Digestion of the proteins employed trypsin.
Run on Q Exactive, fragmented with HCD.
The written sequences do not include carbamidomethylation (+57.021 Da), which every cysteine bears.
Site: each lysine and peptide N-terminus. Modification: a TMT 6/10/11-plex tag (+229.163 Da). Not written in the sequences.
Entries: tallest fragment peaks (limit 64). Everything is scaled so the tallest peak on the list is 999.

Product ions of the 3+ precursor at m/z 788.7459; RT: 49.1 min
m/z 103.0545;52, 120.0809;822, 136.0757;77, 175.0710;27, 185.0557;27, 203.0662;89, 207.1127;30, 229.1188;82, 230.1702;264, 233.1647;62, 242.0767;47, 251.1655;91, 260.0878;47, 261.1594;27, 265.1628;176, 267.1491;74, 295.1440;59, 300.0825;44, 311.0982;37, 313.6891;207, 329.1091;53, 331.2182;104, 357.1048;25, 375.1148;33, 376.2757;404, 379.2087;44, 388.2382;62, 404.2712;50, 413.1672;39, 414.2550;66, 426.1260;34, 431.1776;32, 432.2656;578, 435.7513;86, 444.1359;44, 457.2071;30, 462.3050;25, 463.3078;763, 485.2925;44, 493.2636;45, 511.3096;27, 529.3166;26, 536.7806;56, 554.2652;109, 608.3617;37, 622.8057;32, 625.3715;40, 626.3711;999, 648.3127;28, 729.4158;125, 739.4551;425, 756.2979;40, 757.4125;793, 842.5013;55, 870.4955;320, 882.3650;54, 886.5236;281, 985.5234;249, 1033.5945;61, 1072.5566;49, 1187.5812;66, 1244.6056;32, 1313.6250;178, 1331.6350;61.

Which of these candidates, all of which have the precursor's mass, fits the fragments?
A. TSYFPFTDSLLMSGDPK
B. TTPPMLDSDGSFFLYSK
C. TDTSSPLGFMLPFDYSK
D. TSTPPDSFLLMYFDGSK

B (TTPPMLDSDGSFFLYSK). Matched fragment ions of the b and y series: 2 for A, 17 for B, 7 for C and 3 for D.

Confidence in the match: secure
Assignments: 120.0809 [imm. F] | 136.0757 [imm. Y] | 175.0710 [int DS-28] | 185.0557 [int DS-18] | 203.0662 [int DS] | 229.1188 [int LD] | 230.1702 [whole tag] | 233.1647 [int FL-28] | 242.0767 [int SDG-18] | 260.0878 [int SDG] | 261.1594 [int FL] | 267.1491 [int FF-28] | 295.1440 [int FF] | 313.6891 [y3(2+)] | 331.2182 [b1] | 375.1148 [int DSDG] | 376.2757 [y1] | 404.2712 [a2] | 414.2550 [b2-18] | 431.1776 [int LDSD] | 432.2656 [b2] | 463.3078 [y2] | 511.3096 [b3-18] | 529.3166 [b3] | 554.2652 [int PPMLD] | 608.3617 [b4-18] | 626.3711 [b4] | 729.4158 [a5] | 739.4551 [y4] | 757.4125 [b5] | 842.5013 [a6] | 870.4955 [b6] | 886.5236 [y5] | 985.5234 [b7] | 1033.5945 [y6] | 1072.5566 [b8] | 1187.5812 [b9] | 1244.6056 [b10] | 1313.6250 [b11-18] | 1331.6350 [b11]